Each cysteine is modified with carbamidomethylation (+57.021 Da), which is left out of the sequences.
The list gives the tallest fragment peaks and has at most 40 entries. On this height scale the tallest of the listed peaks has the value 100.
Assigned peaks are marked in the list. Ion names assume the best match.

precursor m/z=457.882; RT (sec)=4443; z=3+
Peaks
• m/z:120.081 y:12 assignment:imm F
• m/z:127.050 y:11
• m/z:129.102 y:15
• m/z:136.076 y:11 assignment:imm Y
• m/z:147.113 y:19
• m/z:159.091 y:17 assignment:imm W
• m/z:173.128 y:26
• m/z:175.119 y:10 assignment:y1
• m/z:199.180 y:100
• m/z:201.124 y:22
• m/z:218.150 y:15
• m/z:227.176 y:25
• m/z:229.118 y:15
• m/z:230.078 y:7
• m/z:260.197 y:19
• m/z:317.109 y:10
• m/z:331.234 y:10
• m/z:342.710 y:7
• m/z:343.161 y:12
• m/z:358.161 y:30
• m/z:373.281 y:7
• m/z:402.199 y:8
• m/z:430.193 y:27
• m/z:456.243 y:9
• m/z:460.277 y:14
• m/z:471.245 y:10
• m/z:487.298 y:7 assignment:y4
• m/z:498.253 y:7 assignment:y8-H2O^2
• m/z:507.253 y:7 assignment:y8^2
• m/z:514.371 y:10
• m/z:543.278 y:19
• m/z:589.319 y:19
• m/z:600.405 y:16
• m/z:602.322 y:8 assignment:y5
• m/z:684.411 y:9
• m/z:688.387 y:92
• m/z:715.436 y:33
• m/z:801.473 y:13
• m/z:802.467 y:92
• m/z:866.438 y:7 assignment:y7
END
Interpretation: GDWFTYDKSPR, 85%; else something unlisted, 15%
Modifications: none; Intensity explained: 11%; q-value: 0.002; From protein: Phospholipase B-like (DPMN_083818, A0A9D4BIT9); Precursor neutral mass: 1370.624 Da; Peptide ends: one end was not made by the enzyme; Order taken from the database: G1-W3, T5-Y6, K8-P10

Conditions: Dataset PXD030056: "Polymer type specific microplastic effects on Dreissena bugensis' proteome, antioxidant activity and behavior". Origin (species): Dreissena rostriformis bugensis. Recorded for this sample: material: digestive gland. The peptides result from digestion with trypsin. Spectra from Q Exactive HF-X.